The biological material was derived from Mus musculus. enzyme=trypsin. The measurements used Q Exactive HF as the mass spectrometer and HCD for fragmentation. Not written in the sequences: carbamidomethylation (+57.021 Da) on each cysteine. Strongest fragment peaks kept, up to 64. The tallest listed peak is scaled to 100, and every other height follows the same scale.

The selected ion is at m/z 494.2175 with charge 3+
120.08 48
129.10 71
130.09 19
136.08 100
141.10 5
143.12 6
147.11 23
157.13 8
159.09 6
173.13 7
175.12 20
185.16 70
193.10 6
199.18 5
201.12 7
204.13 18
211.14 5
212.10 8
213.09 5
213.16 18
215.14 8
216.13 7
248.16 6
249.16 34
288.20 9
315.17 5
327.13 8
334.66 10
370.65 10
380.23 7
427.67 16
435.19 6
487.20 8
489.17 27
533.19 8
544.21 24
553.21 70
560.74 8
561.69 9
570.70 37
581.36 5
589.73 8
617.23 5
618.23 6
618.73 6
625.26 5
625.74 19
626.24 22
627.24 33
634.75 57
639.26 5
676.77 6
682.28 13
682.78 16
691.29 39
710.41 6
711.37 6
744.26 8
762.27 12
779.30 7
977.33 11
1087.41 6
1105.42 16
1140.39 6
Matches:
- VLYPNDNFFEGK with a calcium ion in place of two protons (+37.947 Da); the site is not settled - 40%
Measured neutral mass: 1479.631 Da
Fragment matches:
imm Y 136.08
y1-H2O 129.10
a2 185.16
y9²⁺ 553.21
y10²⁺ 634.75
imm F 120.08
y11²⁺ 691.29
y9-H2O²⁺ 544.21
y1 147.11
y10-NH3²⁺ 626.24
y10-H2O²⁺ 625.74
y1-NH3 130.09
y2 204.13
b2 213.16
y11-NH3²⁺ 682.78
y9 1105.42
y11-H2O²⁺ 682.28
int(PN) 212.10
y9-H2O 1087.41
y3-H2O 315.17